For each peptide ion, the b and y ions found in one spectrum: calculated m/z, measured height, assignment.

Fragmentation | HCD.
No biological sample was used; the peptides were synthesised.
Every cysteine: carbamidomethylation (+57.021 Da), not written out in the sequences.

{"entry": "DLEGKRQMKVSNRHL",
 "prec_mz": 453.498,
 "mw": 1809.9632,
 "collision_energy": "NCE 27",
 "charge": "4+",
 "peaks": [[725.405, 3, "y6"], [626.337, 4, "y5"], [565.986, 6, "y14^3"], [560.630, 13, "b14^3"], [543.790, 3, "b9^2"], [539.305, 1, "y4"], [528.291, 100, "y13^3"], [514.944, 1, "b13^3"], [492.774, 1, "y8^2"], [485.277, 27, "y12^3"], [423.572, 2, "y10^3"], [395.885, 1, "b10^3"], [363.206, 1, "y6^2"], [358.161, 1, "b3"], [269.161, 2, "y2"], [229.118, 9, "b2"], [132.102, 6, "y1"]]}

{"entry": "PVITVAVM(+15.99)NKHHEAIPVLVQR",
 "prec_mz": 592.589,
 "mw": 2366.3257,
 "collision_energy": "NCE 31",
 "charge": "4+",
 "peaks": [[1298.733, 1, "y11"], [1161.674, 1, "y10"], [1029.568, 2, "y18^2"], [1024.615, 3, "y9"], [979.044, 2, "y17^2"], [941.512, 1, "b9"], [929.509, 5, "y16^2"], [927.009, 1, "b17^2"], [895.572, 6, "y8"], [893.991, 2, "y15^2"], [844.457, 4, "y14^2"], [828.948, 8, "b15^2"], [824.535, 4, "y7"], [772.406, 10, "b14^2"], [770.939, 2, "y13^2"], [757.432, 2, "y20^3"], [736.888, 3, "b13^2"], [724.409, 8, "y19^3"], [713.917, 1, "y12^2"], [711.451, 100, "y6"], [686.714, 4, "y18^3"], [680.434, 1, "b7"], [672.366, 2, "b12^2"], [653.031, 2, "y17^3"], [649.870, 2, "y11^2"], [620.009, 2, "y16^3"], [614.398, 17, "y5"], [596.330, 1, "y15^3"], [585.319, 3, "b16^3"], [581.366, 6, "b6"], [552.968, 10, "b15^3"], [515.330, 42, "y4"], [510.329, 2, "b5"], [491.594, 4, "b13^3"], [476.281, 1, "y12^3"], [448.580, 1, "b12^3"], [412.771, 1, "y7^2"], [411.260, 5, "b4"], [402.246, 15, "y3"], [356.229, 43, "y6^2"], [310.213, 14, "b3"], [303.178, 5, "y2"], [258.169, 1, "y4^2"], [201.627, 1, "y3^2"], [197.128, 55, "b2"], [175.119, 7, "y1"]]}

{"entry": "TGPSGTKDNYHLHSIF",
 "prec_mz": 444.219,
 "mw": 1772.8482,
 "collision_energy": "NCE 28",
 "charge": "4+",
 "peaks": [[1271.601, 3, "b12"], [1158.517, 2, "b11"], [1021.458, 1, "b10"], [858.395, 1, "b9"], [759.870, 14, "y13^2"], [753.404, 2, "y6"], [748.350, 15, "b14^2"], [744.352, 2, "b8"], [716.354, 4, "y12^2"], [704.834, 11, "b13^2"], [687.844, 1, "y11^2"], [637.320, 3, "y10^2"], [636.304, 6, "b12^2"], [629.325, 1, "b7"], [616.345, 2, "y5"], [579.762, 6, "b11^2"], [573.272, 1, "y9^2"], [558.274, 13, "y15^3"], [539.267, 13, "y14^3"], [506.916, 1, "y13^3"], [503.261, 4, "y4"], [501.230, 4, "b6"], [499.236, 7, "b14^3"], [470.225, 6, "b13^3"], [400.183, 2, "b5"], [343.161, 3, "b4"], [279.170, 6, "y2"], [256.129, 1, "b3"], [166.086, 100, "y1"], [159.076, 36, "b2"]]}

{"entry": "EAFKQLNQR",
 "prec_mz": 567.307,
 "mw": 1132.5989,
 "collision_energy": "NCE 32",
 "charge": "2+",
 "peaks": [[1004.564, 1, "y8"], [959.495, 1, "b8"], [933.526, 18, "y7"], [831.436, 1, "b7"], [786.458, 41, "y6"], [717.393, 2, "b6"], [658.363, 100, "y5"], [604.309, 5, "b5"], [530.305, 47, "y4"], [502.785, 14, "y8^2"], [476.250, 2, "b4"], [467.267, 25, "y7^2"], [417.220, 21, "y3"], [393.733, 26, "y6^2"], [348.155, 4, "b3"], [303.178, 6, "y2"], [201.087, 19, "b2"], [175.119, 8, "y1"]]}

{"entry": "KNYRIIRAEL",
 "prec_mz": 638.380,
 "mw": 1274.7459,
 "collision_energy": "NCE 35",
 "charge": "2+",
 "peaks": [[788.478, 15, "b6"], [714.451, 45, "y6"], [601.367, 36, "y5"], [574.333, 24, "y9^2"], [572.833, 95, "b9^2"], [562.310, 23, "b4"], [517.311, 63, "y8^2"], [508.312, 8, "b8^2"], [488.283, 100, "y4"], [472.793, 79, "b7^2"], [394.742, 8, "b6^2"], [338.200, 5, "b5^2"], [132.102, 32, "y1"]]}

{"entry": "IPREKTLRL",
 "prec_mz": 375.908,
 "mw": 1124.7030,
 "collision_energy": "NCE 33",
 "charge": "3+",
 "peaks": [[759.472, 4, "y6"], [725.430, 2, "b6"], [630.430, 2, "y5"], [624.383, 1, "b5"], [506.817, 100, "y8^2"], [502.335, 5, "y4"], [497.811, 4, "b8^2"], [458.290, 4, "y7^2"], [419.761, 1, "b7^2"], [401.287, 4, "y3"], [367.245, 1, "b3"], [363.219, 1, "b6^2"], [288.203, 2, "y2"], [251.671, 1, "y4^2"], [211.144, 1, "b2"], [132.102, 1, "y1"]]}